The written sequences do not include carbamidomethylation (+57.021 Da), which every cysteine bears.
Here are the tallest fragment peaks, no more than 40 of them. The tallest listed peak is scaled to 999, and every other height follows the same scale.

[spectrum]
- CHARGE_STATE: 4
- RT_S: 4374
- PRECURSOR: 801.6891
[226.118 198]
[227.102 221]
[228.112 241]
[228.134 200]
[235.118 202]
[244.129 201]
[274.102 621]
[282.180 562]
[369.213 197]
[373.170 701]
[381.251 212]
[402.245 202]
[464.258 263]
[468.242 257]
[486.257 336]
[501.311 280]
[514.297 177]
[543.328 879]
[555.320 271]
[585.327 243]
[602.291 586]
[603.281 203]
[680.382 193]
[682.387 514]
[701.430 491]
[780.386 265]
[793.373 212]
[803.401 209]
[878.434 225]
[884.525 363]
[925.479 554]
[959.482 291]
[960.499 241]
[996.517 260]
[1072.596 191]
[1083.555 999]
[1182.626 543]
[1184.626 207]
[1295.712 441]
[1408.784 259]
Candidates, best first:
- SGQ[+0.9840]VIVPIAVSPTTSEVQLLVSAGSTHPITGR with an M+1 precursor, probability 0.90
Modified residues: deamidation on Q3; Elemental formula: C140H236N38O47; Theoretical neutral mass: 3201.7245 Da; Matched intensity: 60%; From protein: Complement C4-A (C4A, A0ABM5BYE7); Organism: Vicugna pacos; Measured neutral mass: 3202.727 Da (M+1 peak)
Fragment assignments:
228.134: internal VQ
235.118: internal HP
274.102: b3
282.180: internal PIA
369.213: internal PITG
373.170: b4
381.251: internal VPIA
468.242: b5-H2O
486.257: b5
543.328: y5
585.327: b6
680.382: y6
682.387: b7
925.479: y9
996.517: y10
1083.555: y11
1182.626: y12
1295.712: y13
1408.784: y14

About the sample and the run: The sample was prepared from Vicugna pacos. Recorded for this sample: material: follicular fluid; time: preovulatory (7-9 mm follicles). Protease: trypsin. Acquisition details: instrument Q Exactive, fragmentation HCD.